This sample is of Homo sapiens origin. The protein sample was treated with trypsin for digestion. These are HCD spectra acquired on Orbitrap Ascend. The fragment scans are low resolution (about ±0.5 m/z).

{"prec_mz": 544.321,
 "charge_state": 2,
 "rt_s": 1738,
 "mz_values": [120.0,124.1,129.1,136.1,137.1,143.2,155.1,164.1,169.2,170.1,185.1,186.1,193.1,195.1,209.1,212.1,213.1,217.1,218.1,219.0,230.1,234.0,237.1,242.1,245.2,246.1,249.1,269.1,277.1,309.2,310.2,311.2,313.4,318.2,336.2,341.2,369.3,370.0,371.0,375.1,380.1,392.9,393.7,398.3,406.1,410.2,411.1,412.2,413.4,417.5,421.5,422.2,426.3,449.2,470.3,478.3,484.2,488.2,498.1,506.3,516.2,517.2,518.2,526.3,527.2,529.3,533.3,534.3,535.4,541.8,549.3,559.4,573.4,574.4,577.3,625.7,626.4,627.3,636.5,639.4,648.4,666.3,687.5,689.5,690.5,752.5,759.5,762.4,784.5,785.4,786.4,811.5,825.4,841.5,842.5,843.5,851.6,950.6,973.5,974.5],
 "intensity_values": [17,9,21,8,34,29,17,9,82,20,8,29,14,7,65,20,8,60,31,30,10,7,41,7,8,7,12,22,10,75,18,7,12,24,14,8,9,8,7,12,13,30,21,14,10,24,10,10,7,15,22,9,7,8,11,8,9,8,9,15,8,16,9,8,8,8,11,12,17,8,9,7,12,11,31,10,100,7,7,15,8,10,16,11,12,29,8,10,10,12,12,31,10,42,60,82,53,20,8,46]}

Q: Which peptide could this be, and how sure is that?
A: HVVLGAIENK[+8.0142]
Confidence: confident

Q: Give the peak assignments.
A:
209.1 a2+
851.6 y8+
237.1 b2+
137.1 y1-H2O+
577.3 b6+
752.5 y7+
318.2 b3-H2O+
269.1 y2+
950.6 y9+
155.1 y1+
535.4 precursor-H2O++
639.4 y6+
506.3 b5+
398.3 y3+
336.2 b3+
690.5 b7+
449.2 b4+
478.3 a5+
488.2 b5-H2O+
426.3 y8++
559.4 b6-H2O+

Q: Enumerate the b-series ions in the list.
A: b2, b3, b4, b5, b6 and b7.

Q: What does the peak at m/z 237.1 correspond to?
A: The m/z 237.1 peak is b2+, meaning the first 2 residues (HV), charge 1+.

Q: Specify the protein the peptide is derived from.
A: N-alpha-acetyltransferase 10 (NAA10, P41227), residues 170 to 179.

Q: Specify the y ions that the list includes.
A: y1, y2, y3, y6, y7, y8 and y9.